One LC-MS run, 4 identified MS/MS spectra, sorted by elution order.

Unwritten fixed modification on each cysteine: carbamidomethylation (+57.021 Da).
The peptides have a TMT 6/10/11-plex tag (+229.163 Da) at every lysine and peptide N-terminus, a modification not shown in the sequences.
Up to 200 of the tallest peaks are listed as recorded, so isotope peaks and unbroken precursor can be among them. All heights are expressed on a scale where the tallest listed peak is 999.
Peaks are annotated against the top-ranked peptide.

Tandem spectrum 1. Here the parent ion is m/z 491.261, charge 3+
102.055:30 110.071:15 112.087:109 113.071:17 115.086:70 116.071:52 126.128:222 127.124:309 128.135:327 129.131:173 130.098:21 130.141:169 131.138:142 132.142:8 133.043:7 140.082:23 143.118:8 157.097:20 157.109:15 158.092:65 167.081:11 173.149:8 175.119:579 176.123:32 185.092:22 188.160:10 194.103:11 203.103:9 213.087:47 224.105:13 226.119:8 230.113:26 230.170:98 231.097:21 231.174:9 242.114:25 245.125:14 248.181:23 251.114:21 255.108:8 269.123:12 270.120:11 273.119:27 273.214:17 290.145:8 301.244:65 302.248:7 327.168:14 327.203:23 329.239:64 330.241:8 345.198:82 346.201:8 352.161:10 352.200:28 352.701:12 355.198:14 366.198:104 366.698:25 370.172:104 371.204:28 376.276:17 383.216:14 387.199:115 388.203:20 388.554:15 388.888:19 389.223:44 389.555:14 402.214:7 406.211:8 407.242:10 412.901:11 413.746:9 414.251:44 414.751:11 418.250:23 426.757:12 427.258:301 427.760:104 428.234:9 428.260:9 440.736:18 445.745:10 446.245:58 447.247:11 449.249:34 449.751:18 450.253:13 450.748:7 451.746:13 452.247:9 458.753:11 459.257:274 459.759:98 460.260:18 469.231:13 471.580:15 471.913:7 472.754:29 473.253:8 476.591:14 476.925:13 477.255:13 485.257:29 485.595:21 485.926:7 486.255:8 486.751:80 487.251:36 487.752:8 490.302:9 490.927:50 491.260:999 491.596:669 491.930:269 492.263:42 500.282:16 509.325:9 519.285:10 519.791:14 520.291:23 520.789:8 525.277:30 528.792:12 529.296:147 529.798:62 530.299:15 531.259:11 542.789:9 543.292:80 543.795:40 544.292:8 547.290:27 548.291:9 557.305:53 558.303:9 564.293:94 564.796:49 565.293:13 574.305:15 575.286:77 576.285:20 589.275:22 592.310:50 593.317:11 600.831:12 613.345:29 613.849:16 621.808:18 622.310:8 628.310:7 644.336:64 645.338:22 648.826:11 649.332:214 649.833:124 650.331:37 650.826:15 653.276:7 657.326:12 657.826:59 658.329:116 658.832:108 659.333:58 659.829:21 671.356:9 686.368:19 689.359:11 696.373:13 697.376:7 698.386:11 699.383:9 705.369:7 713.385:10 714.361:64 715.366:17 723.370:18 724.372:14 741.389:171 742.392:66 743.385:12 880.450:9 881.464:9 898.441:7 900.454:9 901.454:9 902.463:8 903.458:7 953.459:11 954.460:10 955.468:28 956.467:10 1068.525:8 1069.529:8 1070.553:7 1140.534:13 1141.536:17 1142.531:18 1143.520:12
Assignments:
175.119 → y1
290.145 → y2
387.199 → y3
194.103 → y3²⁺
500.282 → y4
557.305 → y5
644.336 → y6
741.389 → y7
449.249 → y8²⁺
564.293 → y10²⁺
345.198 → b1
446.245 → b2
575.286 → b3
366.198 → b4²⁺
486.751 → b7²⁺
543.292 → b8²⁺
649.332 → b10²⁺
157.109 → y1-H2O
158.092 → y1-NH3
273.119 → y2-NH3
370.172 → y3-NH3
440.736 → y8-NH3²⁺
428.234 → b2-H2O
713.385 → b4-H2O
714.361 → b4-NH3
406.211 → b5-NH3²⁺
898.441 → b6-NH3
955.468 → b7-NH3
418.250 → a2
547.290 → a3
485.257 → precursor-H2O³⁺
491.260 → precursor³⁺
157.097 → internal PS-CO
167.081 → internal PS-H2O
185.092 → internal PS
203.103 → internal TE-CO
213.087 → internal PD
224.105 → internal PSG-H2O
231.097 → internal TE
242.114 → internal PSG
355.198 → internal PSGI
452.247 → internal PSGIP
102.055 → imm E
112.087 → imm R-NH3
230.170 → intact tag
126.128 → tag reporter
127.124 → tag reporter
128.135 → tag reporter
129.131 → tag reporter
130.141 → tag reporter
131.138 → tag reporter
132.142 → tag reporter M+1
176.123 → y1 M+1
231.174 → intact tag M+1
346.201 → b1 M+1
366.698 → b4²⁺ M+1
388.203 → y3 M+1
447.247 → b2 M+1
449.751 → y8²⁺ M+1
450.253 → y8²⁺ M+2
485.595 → precursor-H2O³⁺ M+1
485.926 → precursor-H2O³⁺ M+2
487.251 → b7²⁺ M+1
487.752 → b7²⁺ M+2
491.596 → precursor³⁺ M+1
491.930 → precursor³⁺ M+2
492.263 → precursor³⁺ M+3
543.795 → b8²⁺ M+1
544.292 → b8²⁺ M+2
548.291 → a3 M+1
558.303 → y5 M+1
564.796 → y10²⁺ M+1
565.293 → y10²⁺ M+2
576.285 → b3 M+1
645.338 → y6 M+1
649.833 → b10²⁺ M+1
650.331 → b10²⁺ M+2
715.366 → b4-NH3 M+1
742.392 → y7 M+1
956.467 → b7-NH3 M+1
Proposed peptides:
1. DTERPSGIPDR [firm, 99%]
PTMs: only the fixed ones | Elemental formula: C58[13C]4H103N18[15N]O22 | Monoisotopic mass: 1470.7630 Da | Precursor neutral mass: 1470.761 Da | Residues the ladder does not order: none

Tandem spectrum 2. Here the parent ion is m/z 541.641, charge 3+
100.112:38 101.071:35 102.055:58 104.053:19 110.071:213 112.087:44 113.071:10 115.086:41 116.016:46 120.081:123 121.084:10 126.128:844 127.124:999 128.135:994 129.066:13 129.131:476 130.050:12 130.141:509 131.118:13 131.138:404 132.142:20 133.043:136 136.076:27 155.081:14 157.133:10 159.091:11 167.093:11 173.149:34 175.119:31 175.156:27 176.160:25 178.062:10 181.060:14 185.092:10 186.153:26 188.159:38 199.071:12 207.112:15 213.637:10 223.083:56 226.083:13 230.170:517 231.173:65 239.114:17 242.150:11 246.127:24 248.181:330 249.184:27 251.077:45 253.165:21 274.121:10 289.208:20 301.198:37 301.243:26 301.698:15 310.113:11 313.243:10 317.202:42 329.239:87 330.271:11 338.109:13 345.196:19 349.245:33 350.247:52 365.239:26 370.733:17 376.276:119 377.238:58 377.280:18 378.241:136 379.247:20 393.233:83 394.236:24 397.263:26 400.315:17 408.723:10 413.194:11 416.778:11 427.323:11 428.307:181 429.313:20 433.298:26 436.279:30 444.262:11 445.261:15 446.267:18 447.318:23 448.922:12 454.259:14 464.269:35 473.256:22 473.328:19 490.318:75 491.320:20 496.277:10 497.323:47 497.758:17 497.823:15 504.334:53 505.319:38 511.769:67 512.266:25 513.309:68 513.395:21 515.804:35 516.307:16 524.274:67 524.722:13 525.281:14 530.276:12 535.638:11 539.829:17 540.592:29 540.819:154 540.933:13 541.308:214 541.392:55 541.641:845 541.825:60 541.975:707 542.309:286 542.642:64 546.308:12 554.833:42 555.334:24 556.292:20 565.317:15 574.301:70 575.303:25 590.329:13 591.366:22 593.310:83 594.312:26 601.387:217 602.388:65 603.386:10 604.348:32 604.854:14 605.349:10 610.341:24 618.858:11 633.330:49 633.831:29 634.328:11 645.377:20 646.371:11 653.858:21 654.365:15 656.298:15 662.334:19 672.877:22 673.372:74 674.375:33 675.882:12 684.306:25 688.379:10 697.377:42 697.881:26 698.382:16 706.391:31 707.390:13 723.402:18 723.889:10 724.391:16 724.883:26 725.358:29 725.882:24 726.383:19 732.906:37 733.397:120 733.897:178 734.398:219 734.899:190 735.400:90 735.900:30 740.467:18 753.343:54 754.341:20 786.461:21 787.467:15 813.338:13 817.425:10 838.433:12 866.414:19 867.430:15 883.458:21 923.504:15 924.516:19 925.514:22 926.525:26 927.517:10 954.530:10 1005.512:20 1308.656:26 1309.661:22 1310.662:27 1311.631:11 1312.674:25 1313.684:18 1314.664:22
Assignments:
376.276 → y1
447.318 → y2
504.334 → y3
601.387 → y4
301.198 → y4²⁺
515.804 → y7²⁺
653.858 → y9²⁺
317.202 → b1
464.269 → b2
593.310 → b3
753.343 → b4
866.414 → b5
511.769 → b6²⁺
740.467 → y5-NH3
370.733 → y5-NH3²⁺
446.267 → b2-H2O
1005.512 → b6-NH3
289.208 → a1
436.279 → a2
565.317 → a3
838.433 → a5
535.638 → precursor-H2O³⁺
541.641 → precursor³⁺
102.055 → imm E
112.087 → imm R-NH3
120.081 → imm F
133.043 → imm C(cam)
230.170 → intact tag
126.128 → tag reporter
127.124 → tag reporter
128.135 → tag reporter
129.131 → tag reporter
130.141 → tag reporter
131.138 → tag reporter
121.084 → imm F M+1
132.142 → tag reporter M+1
231.173 → intact tag M+1
301.698 → y4²⁺ M+1
377.280 → y1 M+1
512.266 → b6²⁺ M+1
516.307 → y7²⁺ M+1
541.975 → precursor³⁺ M+1
542.309 → precursor³⁺ M+2
542.642 → precursor³⁺ M+3
594.312 → b3 M+1
602.388 → y4 M+1
603.386 → y4 M+2
654.365 → y9²⁺ M+1
754.341 → b4 M+1
Proposed peptides:
1. SFECLRPGAK [firm, 99%]
PTMs: only the fixed ones | Elemental formula: C66[13C]8H121N17[15N]2O19S | Monoisotopic mass: 1621.9016 Da | Organism: Canis lupus | Precursor neutral mass: 1621.901 Da | Residues the ladder does not order: none

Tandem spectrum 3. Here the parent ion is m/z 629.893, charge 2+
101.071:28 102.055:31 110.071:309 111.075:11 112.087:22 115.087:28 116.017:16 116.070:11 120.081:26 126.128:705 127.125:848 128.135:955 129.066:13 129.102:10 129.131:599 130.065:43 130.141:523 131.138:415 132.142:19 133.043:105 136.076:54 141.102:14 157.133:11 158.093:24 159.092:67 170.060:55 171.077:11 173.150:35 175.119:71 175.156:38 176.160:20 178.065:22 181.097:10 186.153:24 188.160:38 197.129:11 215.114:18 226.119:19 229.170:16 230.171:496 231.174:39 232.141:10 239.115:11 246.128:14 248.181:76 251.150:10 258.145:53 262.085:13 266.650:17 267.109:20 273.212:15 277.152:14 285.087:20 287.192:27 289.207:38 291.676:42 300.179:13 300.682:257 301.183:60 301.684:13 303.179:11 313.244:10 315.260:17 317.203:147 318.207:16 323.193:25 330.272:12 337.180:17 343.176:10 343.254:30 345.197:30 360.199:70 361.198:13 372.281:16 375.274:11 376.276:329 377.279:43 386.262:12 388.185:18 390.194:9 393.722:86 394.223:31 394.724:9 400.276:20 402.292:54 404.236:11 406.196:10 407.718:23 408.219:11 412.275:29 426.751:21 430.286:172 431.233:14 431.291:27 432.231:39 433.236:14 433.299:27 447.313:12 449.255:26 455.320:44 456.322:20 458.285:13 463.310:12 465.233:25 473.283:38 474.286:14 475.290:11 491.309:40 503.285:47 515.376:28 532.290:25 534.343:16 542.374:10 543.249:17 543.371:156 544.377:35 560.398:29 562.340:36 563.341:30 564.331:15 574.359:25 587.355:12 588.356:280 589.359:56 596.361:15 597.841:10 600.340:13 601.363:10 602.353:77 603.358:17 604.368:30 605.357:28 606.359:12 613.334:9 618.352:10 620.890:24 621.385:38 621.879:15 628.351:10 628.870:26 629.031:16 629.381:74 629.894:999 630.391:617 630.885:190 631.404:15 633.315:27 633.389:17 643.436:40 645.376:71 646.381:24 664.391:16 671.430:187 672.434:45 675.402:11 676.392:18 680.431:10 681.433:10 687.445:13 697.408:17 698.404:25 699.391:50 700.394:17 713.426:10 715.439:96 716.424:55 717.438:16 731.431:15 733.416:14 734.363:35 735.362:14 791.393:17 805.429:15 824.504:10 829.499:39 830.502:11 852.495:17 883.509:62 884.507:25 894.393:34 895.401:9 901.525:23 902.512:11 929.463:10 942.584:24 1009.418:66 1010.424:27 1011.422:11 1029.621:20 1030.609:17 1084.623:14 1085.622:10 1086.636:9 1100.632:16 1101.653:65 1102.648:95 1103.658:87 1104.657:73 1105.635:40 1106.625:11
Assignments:
376.276 → y1
588.356 → y3
829.499 → y5
942.584 → y6
317.203 → b1
430.286 → b2
543.371 → b3
671.430 → b4
883.509 → b6
698.404 → y4-H2O
699.391 → y4-NH3
412.275 → b2-H2O
289.207 → a1
402.292 → a2
515.376 → a3
643.436 → a4
620.890 → precursor-H2O²⁺
621.385 → precursor-NH3²⁺
629.894 → precursor²⁺
101.071 → imm Q
230.171 → intact tag
126.128 → tag reporter
127.125 → tag reporter
128.135 → tag reporter
129.131 → tag reporter
130.141 → tag reporter
131.138 → tag reporter
132.142 → tag reporter M+1
231.174 → intact tag M+1
318.207 → b1 M+1
377.279 → y1 M+1
431.291 → b2 M+1
544.377 → b3 M+1
589.359 → y3 M+1
630.391 → precursor²⁺ M+1
672.434 → b4 M+1
700.394 → y4-NH3 M+1
830.502 → y5 M+1
884.507 → b6 M+1
Proposed peptides:
1. SLLQPDK [firm, 99%]
PTMs: only the fixed ones | Elemental formula: C51[13C]8H101N11[15N]2O16 | Monoisotopic mass: 1257.7698 Da | Precursor neutral mass: 1257.771 Da | Residues the ladder does not order: P5-D6

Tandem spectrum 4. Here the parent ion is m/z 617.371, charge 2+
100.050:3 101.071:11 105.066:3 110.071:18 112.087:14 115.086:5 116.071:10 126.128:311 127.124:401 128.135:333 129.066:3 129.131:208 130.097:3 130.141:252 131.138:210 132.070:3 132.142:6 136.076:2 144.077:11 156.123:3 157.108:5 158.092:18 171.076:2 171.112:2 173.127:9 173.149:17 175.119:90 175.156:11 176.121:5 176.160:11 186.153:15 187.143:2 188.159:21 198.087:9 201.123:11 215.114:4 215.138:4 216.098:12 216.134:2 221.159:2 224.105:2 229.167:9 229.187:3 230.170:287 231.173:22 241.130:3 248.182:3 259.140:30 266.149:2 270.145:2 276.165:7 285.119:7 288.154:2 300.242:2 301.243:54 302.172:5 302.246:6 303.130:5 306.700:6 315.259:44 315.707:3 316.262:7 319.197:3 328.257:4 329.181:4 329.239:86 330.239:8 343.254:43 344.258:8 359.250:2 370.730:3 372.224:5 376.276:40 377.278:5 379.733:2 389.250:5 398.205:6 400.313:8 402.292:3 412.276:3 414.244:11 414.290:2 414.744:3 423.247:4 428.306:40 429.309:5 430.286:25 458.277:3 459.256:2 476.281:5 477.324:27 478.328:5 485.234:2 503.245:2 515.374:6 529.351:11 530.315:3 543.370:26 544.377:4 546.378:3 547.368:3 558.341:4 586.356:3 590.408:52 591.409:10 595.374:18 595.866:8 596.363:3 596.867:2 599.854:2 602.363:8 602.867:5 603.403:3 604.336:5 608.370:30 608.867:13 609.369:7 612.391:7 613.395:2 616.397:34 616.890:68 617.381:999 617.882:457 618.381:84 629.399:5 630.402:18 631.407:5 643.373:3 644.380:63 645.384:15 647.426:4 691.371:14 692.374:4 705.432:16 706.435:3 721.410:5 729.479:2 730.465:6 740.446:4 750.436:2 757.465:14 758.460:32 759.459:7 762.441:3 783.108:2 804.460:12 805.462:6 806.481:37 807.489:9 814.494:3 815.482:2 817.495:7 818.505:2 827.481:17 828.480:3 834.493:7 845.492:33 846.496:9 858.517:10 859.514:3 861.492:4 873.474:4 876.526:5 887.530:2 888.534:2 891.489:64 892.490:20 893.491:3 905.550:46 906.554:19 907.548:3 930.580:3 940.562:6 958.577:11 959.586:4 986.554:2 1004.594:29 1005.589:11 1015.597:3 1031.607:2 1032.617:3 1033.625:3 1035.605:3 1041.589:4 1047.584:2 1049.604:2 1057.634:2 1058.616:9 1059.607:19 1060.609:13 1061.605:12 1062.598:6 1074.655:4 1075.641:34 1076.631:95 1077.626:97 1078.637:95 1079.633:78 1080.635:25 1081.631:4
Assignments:
175.119 → y1
276.165 → y2
389.250 → y3
476.281 → y4
604.336 → y5
691.371 → y6
804.460 → y7
891.489 → y8
343.254 → b1
430.286 → b2
543.370 → b3
630.402 → b4
758.460 → b5
845.492 → b6
958.577 → b7
157.108 → y1-H2O
158.092 → y1-NH3
259.140 → y2-NH3
372.224 → y3-NH3
459.256 → y4-NH3
873.474 → y8-H2O
412.276 → b2-H2O
612.391 → b4-H2O
740.446 → b5-H2O
827.481 → b6-H2O
940.562 → b7-H2O
315.259 → a1
402.292 → a2
515.374 → a3
730.465 → a5
817.495 → a6
930.580 → a7
608.370 → precursor-H2O²⁺
270.145 → internal SLS-H2O
285.119 → internal SQS-H2O
288.154 → internal SLS
302.172 → internal SLT
303.130 → internal SQS
329.181 → internal LSQ
101.071 → imm Q
112.087 → imm R-NH3
230.170 → intact tag
126.128 → tag reporter
127.124 → tag reporter
128.135 → tag reporter
129.131 → tag reporter
130.141 → tag reporter
131.138 → tag reporter
132.142 → tag reporter M+1
176.121 → y1 M+1
231.173 → intact tag M+1
316.262 → a1 M+1
344.258 → b1 M+1
544.377 → b3 M+1
608.867 → precursor-H2O²⁺ M+1
609.369 → precursor-H2O²⁺ M+2
613.395 → b4-H2O M+1
631.407 → b4 M+1
692.374 → y6 M+1
759.459 → b5 M+1
805.462 → y7 M+1
818.505 → a6 M+1
828.480 → b6-H2O M+1
846.496 → b6 M+1
892.490 → y8 M+1
893.491 → y8 M+2
959.586 → b7 M+1
Proposed peptides:
1. ISLSQSLTR [firm, 99%]
PTMs: only the fixed ones | Elemental formula: C50[13C]4H97N14[15N]O17 | Monoisotopic mass: 1232.7291 Da | Organism: Canis lupus | Precursor neutral mass: 1232.727 Da | Residues the ladder does not order: none
Looks chimeric with: VVTDLTK (2+), giving y1 376.276, b2 428.306, y2 477.324, b3 529.351, y3 590.408, b4 644.380, y4 705.432, b5 757.465, y5 806.481, b6 858.517, y6 905.550

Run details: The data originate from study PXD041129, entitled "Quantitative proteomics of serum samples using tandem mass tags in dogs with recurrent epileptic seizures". Derived from Canis lupus. Conditions of this sample: material: serum. Protease: trypsin. MS used: Q Exactive.